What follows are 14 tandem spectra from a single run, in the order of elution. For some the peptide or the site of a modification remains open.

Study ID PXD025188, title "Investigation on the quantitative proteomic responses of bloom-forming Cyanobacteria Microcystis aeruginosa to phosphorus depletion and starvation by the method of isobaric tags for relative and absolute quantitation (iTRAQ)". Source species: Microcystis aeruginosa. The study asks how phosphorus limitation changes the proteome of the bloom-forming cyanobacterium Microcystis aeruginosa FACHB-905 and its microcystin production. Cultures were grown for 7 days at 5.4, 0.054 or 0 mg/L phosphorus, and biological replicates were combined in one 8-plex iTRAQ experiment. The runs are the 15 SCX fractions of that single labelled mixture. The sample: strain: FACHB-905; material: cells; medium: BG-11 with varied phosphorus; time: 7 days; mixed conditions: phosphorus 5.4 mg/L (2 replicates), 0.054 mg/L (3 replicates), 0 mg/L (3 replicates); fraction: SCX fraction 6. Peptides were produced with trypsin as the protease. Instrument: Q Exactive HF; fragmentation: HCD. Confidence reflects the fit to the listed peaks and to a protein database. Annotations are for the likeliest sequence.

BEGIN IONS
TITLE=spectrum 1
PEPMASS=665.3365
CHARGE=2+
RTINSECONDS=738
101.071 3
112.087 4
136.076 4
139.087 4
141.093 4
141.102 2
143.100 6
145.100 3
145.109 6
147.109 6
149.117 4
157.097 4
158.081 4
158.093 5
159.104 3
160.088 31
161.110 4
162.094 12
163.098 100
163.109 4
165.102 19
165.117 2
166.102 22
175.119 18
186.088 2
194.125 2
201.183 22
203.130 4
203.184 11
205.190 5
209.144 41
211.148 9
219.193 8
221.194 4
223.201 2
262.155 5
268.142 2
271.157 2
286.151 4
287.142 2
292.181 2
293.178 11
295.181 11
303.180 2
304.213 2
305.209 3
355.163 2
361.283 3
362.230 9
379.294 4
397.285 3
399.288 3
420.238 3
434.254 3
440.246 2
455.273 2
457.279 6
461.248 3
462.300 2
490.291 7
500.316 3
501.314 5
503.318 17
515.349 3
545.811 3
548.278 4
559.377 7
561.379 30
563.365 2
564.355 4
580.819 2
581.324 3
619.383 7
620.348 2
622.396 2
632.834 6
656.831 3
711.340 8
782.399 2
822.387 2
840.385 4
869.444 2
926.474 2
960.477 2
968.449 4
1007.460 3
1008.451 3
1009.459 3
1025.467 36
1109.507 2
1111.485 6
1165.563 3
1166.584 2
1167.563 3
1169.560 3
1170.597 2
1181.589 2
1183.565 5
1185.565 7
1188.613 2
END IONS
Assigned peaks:
101.071	imm(Q)
112.087	imm(R-NH3)
136.076	imm(Y)
158.093	y1-NH3
175.119	y1
286.151	y2-NH3
303.180	y2
362.230	b1
461.248	y4
462.300	a2
490.291	b2
548.278	y5
656.831	p-NH3^2+
711.340	y6
782.399	b4
822.387	y7-H2O
840.385	y7
869.444	b5
968.449	y8
Best match: [+304.2054]-GQEYSGTQR [90%]

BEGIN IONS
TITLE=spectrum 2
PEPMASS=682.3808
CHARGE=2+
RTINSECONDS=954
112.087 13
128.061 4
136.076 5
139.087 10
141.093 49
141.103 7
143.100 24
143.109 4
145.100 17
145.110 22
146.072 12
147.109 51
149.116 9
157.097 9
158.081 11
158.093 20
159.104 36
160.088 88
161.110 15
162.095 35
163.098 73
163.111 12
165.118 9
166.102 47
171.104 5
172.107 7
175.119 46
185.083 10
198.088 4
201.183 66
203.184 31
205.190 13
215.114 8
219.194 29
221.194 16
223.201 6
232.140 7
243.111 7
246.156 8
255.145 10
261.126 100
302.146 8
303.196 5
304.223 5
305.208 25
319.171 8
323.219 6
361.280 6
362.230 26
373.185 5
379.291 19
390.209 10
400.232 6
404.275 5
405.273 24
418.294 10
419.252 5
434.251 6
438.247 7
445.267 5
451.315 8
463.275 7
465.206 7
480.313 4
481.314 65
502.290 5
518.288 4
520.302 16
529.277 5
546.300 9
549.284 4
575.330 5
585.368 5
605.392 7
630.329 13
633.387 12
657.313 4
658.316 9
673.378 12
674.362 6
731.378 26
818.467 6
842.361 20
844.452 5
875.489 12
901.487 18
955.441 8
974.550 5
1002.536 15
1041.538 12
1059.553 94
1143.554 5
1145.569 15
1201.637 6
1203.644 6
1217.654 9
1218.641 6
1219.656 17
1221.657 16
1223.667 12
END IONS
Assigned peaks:
112.087	imm(R-NH3)
158.093	y1-NH3
175.119	y1
215.114	y2-NH3
232.140	y2
302.146	y3-NH3
319.171	y3
362.230	b1
373.185	y4-NH3
390.209	y4
445.267	b2-H2O
463.275	b2
502.290	b3-H2O
520.302	b3
529.277	y6-NH3
546.300	y6
605.392	a4
633.387	b4
673.378	p-H2O^2+
674.362	y7
731.378	y8
818.467	b6
844.452	y9
875.489	b7
901.487	y10
974.550	b8
1002.536	y11
Best match: [+304.2054]-GTGIGQGVASGR [99%]

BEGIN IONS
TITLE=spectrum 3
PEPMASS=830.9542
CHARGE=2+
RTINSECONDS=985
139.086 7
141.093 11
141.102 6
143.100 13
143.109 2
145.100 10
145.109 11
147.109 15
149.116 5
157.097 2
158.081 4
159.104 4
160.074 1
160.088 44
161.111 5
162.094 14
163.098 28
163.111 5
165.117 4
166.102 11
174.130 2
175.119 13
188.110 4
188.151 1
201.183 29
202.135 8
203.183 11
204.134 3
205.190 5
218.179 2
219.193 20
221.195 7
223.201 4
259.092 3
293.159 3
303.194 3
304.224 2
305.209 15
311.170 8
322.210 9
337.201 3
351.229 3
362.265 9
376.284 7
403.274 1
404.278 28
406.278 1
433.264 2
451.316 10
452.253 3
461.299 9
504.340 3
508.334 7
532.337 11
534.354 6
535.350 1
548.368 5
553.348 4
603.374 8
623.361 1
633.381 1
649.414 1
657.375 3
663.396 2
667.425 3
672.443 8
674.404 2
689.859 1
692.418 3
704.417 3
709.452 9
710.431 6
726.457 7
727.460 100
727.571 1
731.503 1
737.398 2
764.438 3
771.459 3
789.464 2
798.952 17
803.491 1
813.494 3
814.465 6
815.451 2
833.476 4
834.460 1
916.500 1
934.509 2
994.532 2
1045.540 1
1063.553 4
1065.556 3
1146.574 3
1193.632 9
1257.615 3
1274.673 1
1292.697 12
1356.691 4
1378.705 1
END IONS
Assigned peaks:
305.209	whole tag
376.284	a1
404.278	b1
451.316	y1
461.299	b2
504.340	a3
532.337	b3
534.354	y2-CH4SO
603.374	b4
663.396	y3-CH4SO
704.417	b5
764.438	y4-CH4SO
798.952	p-CH4SO^2+
815.451	b6-H2O
916.500	b7-H2O
934.509	b7
994.532	y6-CH4SO
1045.540	b8-H2O
1063.553	b8
1193.632	y9-CH4SO
1257.615	y9
Best match: [+304.2054]-VGAATETEM[+15.9949]K[+304.2054] [90%]

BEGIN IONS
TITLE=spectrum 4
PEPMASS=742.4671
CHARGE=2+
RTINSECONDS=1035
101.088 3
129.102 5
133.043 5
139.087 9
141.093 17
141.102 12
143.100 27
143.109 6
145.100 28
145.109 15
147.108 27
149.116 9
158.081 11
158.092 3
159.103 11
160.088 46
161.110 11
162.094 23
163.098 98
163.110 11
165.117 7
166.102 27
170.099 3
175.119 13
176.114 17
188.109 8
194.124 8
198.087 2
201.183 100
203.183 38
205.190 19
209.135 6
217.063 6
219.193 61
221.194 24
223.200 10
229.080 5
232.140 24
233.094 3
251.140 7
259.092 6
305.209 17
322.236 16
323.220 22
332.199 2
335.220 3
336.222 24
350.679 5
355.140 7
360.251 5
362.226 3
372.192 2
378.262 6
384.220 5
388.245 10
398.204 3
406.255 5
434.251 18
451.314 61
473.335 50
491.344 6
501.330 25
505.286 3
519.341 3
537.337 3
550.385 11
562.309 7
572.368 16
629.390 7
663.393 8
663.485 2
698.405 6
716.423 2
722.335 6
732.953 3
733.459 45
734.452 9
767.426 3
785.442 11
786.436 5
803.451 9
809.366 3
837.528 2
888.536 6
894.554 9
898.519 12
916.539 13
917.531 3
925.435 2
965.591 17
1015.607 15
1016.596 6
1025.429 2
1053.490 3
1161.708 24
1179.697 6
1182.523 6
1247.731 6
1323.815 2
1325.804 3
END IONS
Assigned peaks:
305.209	whole tag
378.262	a1
406.255	b1
451.314	y1
491.344	a2
501.330	b2-H2O
519.341	b2
550.385	y2
572.368	b3-H2O
629.390	b4-H2O
716.423	b5-H2O
733.459	p-H2O^2+
803.451	b6-H2O
837.528	y5
894.554	y6
916.539	b7-H2O
965.591	y7
1015.607	b8-H2O
Best match: [+304.2054]-TIAGSSLVK[+304.2054] [99%]

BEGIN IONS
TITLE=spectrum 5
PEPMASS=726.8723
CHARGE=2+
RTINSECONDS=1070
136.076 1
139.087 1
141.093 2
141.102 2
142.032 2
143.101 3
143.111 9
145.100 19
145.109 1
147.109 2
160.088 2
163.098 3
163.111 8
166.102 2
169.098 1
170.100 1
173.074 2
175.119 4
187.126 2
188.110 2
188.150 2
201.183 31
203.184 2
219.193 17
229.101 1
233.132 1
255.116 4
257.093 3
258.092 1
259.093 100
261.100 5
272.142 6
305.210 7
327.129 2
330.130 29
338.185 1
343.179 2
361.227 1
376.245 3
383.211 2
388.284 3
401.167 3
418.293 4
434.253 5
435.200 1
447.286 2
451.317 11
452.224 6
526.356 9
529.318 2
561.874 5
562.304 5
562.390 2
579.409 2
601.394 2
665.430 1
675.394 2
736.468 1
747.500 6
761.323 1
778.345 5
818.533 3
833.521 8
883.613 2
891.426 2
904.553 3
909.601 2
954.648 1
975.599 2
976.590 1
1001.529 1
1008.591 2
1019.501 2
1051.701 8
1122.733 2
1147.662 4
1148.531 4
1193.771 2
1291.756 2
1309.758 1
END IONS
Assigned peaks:
136.076	imm(Y)
175.119	y1
305.210	whole tag
338.185	y2
434.253	b1
435.200	y3-NH3
452.224	y3
562.304	b2
675.394	b3
761.323	y6-NH3
778.345	y6
891.426	y7
1001.529	b6
1019.501	y8
Best match: [+304.2054]-EQLPNDNYR [90%]

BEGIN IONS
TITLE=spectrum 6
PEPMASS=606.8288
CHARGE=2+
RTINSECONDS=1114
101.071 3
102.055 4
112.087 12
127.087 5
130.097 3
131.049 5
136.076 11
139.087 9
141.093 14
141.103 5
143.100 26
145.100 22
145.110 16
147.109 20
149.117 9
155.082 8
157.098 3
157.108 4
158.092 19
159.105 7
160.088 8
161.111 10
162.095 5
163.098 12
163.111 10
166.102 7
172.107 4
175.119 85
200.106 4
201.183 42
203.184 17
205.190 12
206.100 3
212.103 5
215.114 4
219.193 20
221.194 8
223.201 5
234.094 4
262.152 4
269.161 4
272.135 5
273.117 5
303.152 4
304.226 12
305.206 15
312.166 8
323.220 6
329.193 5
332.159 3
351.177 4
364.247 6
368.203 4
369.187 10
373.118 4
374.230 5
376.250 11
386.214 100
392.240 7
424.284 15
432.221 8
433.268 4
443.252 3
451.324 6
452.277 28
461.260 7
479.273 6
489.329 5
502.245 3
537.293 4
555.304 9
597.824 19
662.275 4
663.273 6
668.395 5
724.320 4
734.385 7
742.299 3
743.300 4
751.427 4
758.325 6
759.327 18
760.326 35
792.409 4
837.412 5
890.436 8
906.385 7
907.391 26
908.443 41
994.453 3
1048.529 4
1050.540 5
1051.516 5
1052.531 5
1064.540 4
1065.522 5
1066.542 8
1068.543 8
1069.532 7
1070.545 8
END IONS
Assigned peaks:
112.087	imm(R-NH3)
157.108	y1-H2O
158.092	y1-NH3
175.119	y1
272.135	y2-H2O
273.117	y2-NH3
364.247	a1
392.240	b1
461.260	b2-H2O
479.273	b2
597.824	p-H2O^2+
734.385	y6
792.409	b5-H2O
Best match: [+304.2054]-SSPFSIDR [80%]; else anything else [20%]

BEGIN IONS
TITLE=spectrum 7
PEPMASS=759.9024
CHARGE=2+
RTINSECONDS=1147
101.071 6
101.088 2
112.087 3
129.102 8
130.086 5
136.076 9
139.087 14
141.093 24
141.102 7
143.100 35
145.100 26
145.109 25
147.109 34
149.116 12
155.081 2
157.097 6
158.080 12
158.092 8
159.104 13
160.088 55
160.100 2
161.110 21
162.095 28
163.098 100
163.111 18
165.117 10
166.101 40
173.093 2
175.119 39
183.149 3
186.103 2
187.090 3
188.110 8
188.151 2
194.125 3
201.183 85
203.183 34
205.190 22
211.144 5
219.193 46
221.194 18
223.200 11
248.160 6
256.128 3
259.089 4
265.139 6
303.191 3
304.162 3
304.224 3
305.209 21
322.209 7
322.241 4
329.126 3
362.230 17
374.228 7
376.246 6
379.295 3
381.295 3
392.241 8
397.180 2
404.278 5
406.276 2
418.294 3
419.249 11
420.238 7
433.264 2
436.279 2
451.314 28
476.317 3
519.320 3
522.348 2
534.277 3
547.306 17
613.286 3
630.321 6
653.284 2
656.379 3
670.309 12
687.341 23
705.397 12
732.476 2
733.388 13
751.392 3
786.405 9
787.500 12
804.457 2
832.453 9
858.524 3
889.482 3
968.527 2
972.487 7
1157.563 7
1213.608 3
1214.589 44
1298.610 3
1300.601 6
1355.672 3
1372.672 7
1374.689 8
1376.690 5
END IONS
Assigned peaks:
101.071	imm(Q)
112.087	imm(R-NH3)
158.092	y1-NH3
175.119	y1
304.162	y2
305.209	whole tag
362.230	b1
419.249	b2
519.320	a3
547.306	b3
613.286	y5-NH3
630.321	y5
670.309	y6-NH3
687.341	y6
705.397	a4
733.388	b4
751.392	p-NH3^2+
786.405	y7
832.453	b5
889.482	b6
968.527	b7-H2O
972.487	y8
1157.563	y10
Best match: [+304.2054]-GGQWVGPTQER [99%]

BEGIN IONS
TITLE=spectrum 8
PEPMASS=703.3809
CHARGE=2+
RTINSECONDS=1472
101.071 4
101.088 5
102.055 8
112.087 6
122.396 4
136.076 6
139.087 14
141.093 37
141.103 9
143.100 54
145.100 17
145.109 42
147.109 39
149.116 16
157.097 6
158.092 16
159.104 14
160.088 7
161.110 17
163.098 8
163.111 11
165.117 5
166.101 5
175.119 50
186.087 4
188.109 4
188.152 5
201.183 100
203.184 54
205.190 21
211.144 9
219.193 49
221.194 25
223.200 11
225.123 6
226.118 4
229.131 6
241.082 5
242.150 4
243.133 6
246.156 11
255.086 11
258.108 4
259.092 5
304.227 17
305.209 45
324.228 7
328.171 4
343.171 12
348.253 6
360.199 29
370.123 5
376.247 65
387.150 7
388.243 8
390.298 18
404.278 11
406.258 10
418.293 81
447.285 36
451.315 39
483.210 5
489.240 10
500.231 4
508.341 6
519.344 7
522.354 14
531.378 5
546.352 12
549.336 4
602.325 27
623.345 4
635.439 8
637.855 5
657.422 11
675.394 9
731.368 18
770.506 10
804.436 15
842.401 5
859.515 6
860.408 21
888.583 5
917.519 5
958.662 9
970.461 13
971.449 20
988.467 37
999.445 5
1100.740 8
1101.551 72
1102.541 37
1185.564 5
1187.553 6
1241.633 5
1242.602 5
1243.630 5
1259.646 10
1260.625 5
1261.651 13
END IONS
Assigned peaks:
101.071	imm(Q)
102.055	imm(E)
112.087	imm(R-NH3)
158.092	y1-NH3
175.119	y1
229.131	y2-NH3
246.156	y2
305.209	whole tag
343.171	y3-NH3
360.199	y3
387.150	internal QEE
390.298	a1
418.293	b1
489.240	y4
500.231	internal QEEL
546.352	b2
602.325	y5
675.394	b3
731.368	y6
804.436	b4
842.401	y7-H2O
860.408	y7
917.519	b5
970.461	y8-H2O
971.449	y8-NH3
988.467	y8
Best match: [+304.2054]-IQEELENAR [99%]

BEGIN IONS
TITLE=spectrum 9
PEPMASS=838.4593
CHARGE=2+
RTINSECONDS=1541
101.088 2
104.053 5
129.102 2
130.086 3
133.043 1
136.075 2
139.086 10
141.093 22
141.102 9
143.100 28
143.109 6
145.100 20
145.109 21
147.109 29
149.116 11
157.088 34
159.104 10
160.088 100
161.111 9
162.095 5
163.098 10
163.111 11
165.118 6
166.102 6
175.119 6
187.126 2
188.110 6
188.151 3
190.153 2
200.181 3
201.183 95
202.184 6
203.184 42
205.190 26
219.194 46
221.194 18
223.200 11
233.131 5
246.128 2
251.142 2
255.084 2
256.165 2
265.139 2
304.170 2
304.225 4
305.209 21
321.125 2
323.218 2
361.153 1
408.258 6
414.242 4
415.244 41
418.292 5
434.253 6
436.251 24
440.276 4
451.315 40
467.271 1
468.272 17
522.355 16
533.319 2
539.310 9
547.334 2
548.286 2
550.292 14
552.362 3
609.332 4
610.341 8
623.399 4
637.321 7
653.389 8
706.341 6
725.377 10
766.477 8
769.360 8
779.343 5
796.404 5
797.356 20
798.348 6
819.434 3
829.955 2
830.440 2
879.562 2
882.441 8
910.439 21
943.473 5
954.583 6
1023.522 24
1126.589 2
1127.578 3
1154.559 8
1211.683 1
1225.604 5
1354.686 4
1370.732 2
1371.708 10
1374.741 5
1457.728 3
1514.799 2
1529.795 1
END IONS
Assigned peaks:
104.053	imm(M)
133.043	imm(C(cam))
305.209	whole tag
361.153	internal SC[+57.0215]I
408.258	a1
436.251	b1
451.315	y1
522.355	y2
550.292	b2
609.332	a3
637.321	b3
653.389	y3
766.477	y4
769.360	a4
779.343	b4-H2O
797.356	b4
829.955	p-NH3^2+
879.562	y5
882.441	a5
910.439	b5
1023.522	b6
1154.559	b7
1225.604	b8
Best match: [+304.2054]-MNSC[+57.0215]ILMAK[+304.2054] [99%]

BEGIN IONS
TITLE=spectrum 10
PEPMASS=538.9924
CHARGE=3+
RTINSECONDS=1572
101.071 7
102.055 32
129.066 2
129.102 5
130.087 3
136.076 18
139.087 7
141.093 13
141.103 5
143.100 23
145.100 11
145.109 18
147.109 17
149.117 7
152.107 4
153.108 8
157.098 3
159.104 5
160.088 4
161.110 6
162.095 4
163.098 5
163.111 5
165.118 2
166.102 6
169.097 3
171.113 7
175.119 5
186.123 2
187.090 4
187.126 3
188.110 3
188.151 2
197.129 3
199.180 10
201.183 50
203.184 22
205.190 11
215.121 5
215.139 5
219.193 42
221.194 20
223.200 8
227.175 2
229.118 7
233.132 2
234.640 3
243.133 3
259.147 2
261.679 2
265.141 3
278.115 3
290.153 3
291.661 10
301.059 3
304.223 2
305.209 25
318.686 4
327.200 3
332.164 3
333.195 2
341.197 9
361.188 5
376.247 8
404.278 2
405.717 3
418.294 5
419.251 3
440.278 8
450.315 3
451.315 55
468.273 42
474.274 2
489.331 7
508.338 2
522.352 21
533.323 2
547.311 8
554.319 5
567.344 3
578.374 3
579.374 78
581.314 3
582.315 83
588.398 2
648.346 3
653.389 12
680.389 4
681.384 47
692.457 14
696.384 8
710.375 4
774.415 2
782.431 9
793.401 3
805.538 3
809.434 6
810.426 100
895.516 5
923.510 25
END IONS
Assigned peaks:
101.071	internal GA-CO
102.055	imm(E)
129.066	internal GA
136.076	imm(Y)
171.113	internal IG
199.180	internal LI-CO
215.139	internal EL-CO
227.175	internal LI
229.118	internal VE
243.133	internal EL
261.679	y2^2+
305.209	whole tag
440.278	a1
451.315	y1
468.273	b1
522.352	y2
554.319	a2
579.374	y3
582.315	b2
653.389	a3
681.384	b3
692.457	y4
782.431	a4
793.401	b4-NH3
805.538	y5
810.426	b4
895.516	a5
923.510	b5
Best match: [+304.2054]-YNVELIGAK[+304.2054] [99%]

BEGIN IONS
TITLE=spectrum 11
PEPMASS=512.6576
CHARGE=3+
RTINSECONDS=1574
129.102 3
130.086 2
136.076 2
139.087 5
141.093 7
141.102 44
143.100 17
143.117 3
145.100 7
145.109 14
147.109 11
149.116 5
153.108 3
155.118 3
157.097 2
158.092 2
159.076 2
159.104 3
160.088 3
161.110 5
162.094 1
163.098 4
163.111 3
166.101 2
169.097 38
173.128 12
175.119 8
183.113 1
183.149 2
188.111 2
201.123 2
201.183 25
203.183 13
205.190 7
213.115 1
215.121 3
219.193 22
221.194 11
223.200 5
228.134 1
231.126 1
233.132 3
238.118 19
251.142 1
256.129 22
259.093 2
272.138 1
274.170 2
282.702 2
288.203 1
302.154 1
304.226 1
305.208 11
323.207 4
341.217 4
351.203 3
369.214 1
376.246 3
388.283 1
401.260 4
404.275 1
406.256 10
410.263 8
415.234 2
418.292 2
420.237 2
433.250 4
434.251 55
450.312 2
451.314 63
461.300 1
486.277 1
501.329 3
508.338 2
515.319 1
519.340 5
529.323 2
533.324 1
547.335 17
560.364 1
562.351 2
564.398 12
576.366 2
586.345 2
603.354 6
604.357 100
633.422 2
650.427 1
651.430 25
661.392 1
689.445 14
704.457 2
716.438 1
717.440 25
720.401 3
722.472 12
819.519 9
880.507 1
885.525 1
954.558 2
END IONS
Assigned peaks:
141.102	internal PA-CO
159.076	internal AS
169.097	internal PA
173.128	internal SI-CO
183.113	internal SI-H2O
201.123	internal SI
238.118	internal PAS-H2O
256.129	internal PAS
282.702	y2^2+
305.208	whole tag
369.214	internal IPAS
401.260	y5-H2O^2+
406.256	a1
410.263	y5^2+
434.251	b1
451.314	y1
519.340	a2
529.323	b2-H2O
547.335	b2
564.398	y2
576.366	a3
586.345	b3-H2O
604.357	b3
633.422	y3-H2O
651.430	y3
689.445	a4
704.457	y4-H2O
717.440	b4
722.472	y4
819.519	y5
885.525	b6
954.558	b7-H2O
Best match: [+304.2054]-EIGIPASIK[+304.2054] [99%]

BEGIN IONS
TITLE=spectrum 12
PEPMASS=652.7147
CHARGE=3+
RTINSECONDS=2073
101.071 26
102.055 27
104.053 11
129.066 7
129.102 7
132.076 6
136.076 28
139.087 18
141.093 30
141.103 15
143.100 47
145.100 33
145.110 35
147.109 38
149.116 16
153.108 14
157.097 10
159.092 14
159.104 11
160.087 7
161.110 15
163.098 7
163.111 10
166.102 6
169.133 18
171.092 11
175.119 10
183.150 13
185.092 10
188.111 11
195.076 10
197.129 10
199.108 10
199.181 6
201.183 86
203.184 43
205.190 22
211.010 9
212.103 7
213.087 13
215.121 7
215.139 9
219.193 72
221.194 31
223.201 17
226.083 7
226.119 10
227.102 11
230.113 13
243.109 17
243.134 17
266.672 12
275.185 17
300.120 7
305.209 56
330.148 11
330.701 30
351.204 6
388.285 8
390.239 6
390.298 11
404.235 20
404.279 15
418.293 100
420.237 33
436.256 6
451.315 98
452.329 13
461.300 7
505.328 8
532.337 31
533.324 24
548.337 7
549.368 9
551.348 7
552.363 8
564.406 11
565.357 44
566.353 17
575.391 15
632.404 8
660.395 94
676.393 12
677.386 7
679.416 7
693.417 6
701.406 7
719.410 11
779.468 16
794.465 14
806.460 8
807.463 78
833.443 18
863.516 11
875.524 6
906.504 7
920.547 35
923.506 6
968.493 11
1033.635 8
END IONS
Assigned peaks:
101.071	imm(Q)
102.055	imm(E)
305.209	whole tag
390.298	a1
418.293	b1
451.315	y1
532.337	b2
548.337	y2-NH3
565.357	y2
632.404	a3
660.395	b3
676.393	y3-NH3
693.417	y3
779.468	a4
794.465	y4
807.463	b4
920.547	b5
923.506	y5
1033.635	b6
Best match: [+304.2054]-INQFILETQNK[+304.2054] [99%]

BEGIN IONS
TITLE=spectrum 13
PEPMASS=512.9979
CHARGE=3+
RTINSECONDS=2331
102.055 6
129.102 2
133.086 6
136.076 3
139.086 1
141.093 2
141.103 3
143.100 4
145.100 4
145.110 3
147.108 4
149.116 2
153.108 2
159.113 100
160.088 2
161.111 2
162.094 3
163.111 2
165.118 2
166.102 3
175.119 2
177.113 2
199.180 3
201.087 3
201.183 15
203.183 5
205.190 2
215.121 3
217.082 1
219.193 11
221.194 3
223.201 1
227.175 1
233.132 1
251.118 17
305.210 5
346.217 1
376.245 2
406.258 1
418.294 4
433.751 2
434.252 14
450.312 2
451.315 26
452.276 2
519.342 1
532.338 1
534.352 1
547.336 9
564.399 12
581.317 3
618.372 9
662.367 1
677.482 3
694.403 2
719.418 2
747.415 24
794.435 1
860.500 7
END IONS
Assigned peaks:
102.055	imm(E)
305.210	whole tag
406.258	a1
434.252	b1
451.315	y1
519.342	a2
547.336	b2
564.399	y2
618.372	b3
677.482	y3
719.418	a4
747.415	b4
860.500	b5
Best match: [+304.2054]-EIAEILLK[+304.2054] [99%]

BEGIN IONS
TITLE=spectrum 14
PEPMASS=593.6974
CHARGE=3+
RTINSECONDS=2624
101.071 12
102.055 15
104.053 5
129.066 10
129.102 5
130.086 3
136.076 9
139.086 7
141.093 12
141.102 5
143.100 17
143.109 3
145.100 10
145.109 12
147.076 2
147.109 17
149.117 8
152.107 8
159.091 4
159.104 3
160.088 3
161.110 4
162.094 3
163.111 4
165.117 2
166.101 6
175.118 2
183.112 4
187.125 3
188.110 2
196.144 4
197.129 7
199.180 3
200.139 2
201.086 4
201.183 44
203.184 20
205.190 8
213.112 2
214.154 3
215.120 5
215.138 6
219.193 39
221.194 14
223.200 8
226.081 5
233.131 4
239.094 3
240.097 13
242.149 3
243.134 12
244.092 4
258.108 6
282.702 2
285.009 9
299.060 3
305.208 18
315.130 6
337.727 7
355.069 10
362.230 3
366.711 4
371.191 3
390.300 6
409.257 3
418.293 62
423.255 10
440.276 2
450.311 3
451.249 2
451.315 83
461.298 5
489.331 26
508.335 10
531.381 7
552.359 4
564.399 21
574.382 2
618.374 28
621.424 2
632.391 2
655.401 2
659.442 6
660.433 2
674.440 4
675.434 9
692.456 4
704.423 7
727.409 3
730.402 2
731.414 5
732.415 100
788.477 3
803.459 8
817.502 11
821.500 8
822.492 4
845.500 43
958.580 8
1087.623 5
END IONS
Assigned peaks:
101.071	imm(Q)
102.055	imm(E)
201.086	internal AE
214.154	internal QL-CO
215.138	internal LE-CO
226.081	internal EN-H2O
240.097	internal EQ-H2O
242.149	internal QL
243.134	internal LE
244.092	internal EN
258.108	internal EQ
282.702	y2^2+
305.208	whole tag
315.130	internal AEN
371.191	internal LEQ
390.300	a1
418.293	b1
451.315	y1
489.331	b2
564.399	y2
618.374	b3
675.434	y3-NH3
692.456	y3
704.423	a4
732.415	b4
817.502	a5
821.500	y4
845.500	b5
958.580	b6
1087.623	b7
Best match: [+304.2054]-LAENILEQLK[+304.2054] [99%]